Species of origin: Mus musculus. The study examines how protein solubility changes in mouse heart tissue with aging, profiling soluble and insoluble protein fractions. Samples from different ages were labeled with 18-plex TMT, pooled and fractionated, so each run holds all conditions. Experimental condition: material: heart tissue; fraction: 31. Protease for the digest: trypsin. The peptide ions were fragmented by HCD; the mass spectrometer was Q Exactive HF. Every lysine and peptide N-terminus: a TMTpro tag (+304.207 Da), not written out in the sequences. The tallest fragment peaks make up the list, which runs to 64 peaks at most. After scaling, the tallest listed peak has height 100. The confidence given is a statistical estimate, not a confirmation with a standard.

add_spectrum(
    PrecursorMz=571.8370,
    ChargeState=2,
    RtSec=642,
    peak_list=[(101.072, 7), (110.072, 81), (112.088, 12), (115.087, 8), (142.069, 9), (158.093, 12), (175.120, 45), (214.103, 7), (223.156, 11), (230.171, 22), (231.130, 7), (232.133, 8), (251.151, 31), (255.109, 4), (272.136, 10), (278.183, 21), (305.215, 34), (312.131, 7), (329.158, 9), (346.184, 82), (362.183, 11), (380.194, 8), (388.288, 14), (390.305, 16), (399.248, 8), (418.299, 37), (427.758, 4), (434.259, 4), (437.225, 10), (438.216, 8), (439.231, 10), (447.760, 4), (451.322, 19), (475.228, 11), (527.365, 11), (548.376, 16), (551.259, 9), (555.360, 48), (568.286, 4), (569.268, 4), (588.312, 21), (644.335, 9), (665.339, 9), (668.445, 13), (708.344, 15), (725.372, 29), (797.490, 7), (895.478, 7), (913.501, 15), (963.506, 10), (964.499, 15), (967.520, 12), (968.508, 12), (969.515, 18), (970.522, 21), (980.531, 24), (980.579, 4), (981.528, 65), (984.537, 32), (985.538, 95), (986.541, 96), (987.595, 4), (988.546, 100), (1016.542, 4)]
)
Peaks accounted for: y1 175.120, y3 346.184, y4 475.228, y5 588.312, y6 725.372, b1 418.299, b2 555.360, b3 668.445, b4 797.490, b4++ 399.248, b5++ 427.758, y1-NH3 158.093, y2-NH3 272.136, y3-NH3 329.158, y6-NH3 708.344, a1 390.305, a2 527.365, internal HLE-H2O 362.183, internal HLE 380.194, imm H 110.072, imm R-NH3 112.088, whole tag 305.215
Leading candidate: LHLEGNR [low]; alternatively IHLEGNR [low]
Observed mass: 1141.659 Da